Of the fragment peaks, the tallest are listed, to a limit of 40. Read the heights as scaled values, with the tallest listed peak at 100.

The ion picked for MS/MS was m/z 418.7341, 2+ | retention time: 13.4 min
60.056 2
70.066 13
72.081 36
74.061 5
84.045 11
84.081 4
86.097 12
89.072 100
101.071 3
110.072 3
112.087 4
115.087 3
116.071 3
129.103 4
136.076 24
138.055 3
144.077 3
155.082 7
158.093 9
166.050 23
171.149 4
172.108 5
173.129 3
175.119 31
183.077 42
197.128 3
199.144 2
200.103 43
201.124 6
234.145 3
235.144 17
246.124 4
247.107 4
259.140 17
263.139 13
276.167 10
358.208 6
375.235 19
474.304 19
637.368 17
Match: AQYVVTR
ID confidence: confident, 99%
Other contenders: nothing close
Modifications: none; Mass error: -1.9 ppm; Explained intensity: 64%; Backbone bonds with an ion: 5 of 6; Observed mass: 835.454 Da
Peak annotations:
72.081 → imm(V)
74.061 → imm(T)
84.045 → imm(Q-NH3)
101.071 → imm(Q)
112.087 → imm(R-NH3)
136.076 → imm(Y)
158.093 → y1-NH3
171.149 → internal-VV-CO
172.108 → a2
173.129 → internal-VT-CO
175.119 → y1
183.077 → b2-NH3
199.144 → internal-VV
200.103 → b2
201.124 → internal-VT
235.144 → internal-YV-CO
259.140 → y2-NH3
263.139 → internal-YV
276.167 → y2
358.208 → y3-NH3
375.235 → y3
474.304 → y4
637.368 → y5

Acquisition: The digesting enzyme was trypsin. Tandem mass spectra were obtained by HCD.